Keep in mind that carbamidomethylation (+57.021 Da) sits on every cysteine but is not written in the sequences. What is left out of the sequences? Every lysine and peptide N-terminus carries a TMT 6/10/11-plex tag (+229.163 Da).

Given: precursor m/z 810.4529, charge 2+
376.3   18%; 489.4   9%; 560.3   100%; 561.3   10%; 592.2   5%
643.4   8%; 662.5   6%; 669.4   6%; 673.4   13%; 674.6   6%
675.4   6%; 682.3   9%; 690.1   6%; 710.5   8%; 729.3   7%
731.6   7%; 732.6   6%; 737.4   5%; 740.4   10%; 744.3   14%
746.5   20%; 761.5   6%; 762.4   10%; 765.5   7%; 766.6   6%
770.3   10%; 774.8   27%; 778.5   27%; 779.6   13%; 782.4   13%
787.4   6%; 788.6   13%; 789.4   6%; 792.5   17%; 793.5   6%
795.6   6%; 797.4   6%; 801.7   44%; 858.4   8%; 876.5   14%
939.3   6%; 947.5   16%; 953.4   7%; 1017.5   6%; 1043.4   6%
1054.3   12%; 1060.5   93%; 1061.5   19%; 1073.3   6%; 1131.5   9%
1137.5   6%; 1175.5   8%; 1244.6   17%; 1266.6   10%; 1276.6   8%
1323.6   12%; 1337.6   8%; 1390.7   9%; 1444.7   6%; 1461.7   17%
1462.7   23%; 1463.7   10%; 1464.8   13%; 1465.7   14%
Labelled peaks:
mz,ion
376.3,y1
489.4,y2
560.3,y3
675.4,y4
762.4,y5
876.5,y6
947.5,y7
1175.5,y9
1276.6,y10
673.4,b4
744.3,b5
858.4,b6
1131.5,b9
1244.6,b10
1043.4,b8-NH3
1060.5,y8 or b8
801.7,precursor-H2O^2
561.3,y3 13C
Proposed peptide: NTDLANSDALK [0.99]
Theoretical neutral mass: 1618.8932 Da | Explained intensity: 47% | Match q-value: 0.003 | From protein: Dynamin-3 (Dnm3, Q8BZ98) | Protein's organism: Mus musculus | Residues whose order the peaks leave open: D3-L4

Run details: Organism: Mus musculus. Protease: trypsin. Spectra were recorded on Orbitrap Fusion Lumos using CID fragmentation. Low-resolution MS/MS; allow 0.5 m/z on fragment masses.